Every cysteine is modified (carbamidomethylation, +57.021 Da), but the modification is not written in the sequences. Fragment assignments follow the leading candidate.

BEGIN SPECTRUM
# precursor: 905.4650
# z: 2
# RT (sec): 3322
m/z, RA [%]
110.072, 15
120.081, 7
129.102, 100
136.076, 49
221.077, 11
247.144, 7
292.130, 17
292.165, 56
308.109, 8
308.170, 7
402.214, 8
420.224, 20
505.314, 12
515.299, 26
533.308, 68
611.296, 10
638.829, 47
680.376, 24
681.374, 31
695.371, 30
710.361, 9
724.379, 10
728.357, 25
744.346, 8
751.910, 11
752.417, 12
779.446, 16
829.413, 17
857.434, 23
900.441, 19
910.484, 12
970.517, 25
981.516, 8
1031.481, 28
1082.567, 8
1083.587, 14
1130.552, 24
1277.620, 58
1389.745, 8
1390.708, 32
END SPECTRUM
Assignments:
- 221.077: y2
- 308.109: y3
- 728.357: y7
- 829.413: y8
- 900.441: y9
- 1031.481: y10
- 1130.552: y11
- 1277.620: y12
- 1390.708: y13
- 292.130: b3
- 420.224: b4
- 533.308: b5
- 680.376: b6
- 779.446: b7
- 910.484: b8
- 981.516: b9
- 1082.567: b10
- 638.829: b12(2+)
- 1389.745: b13
- 695.371: b13(2+)
- 751.910: b14(2+)
- 402.214: b4-H2O
- 515.299: b5-H2O
- 505.314: a5
- 247.144: internal-FV
- 292.165: internal-YK
- 308.170: internal-HGL
- 110.072: imm(H)
- 120.081: imm(F)
- 136.076: imm(Y)
- 752.417: b14(2+) iso1
Peptide matches:
1. GAYKIFVMATHGLLSSD [secure]
Modifications: none
Molecular formula: C82H128N20O24S
Calculated monoisotopic mass: 1808.9131 Da
Explained intensity: 75%
From protein: Phosphoribosyl pyrophosphate synthase-associated protein 2 (PRPSAP2, O60256)
Residues: 289-305
Protein's organism: Homo sapiens
Measured neutral mass: 1808.915 Da
Stretches of unproven order: G1-Y3, H11-G12, S16-D17

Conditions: The origin of the sample is Homo sapiens. Fragmented using HCD.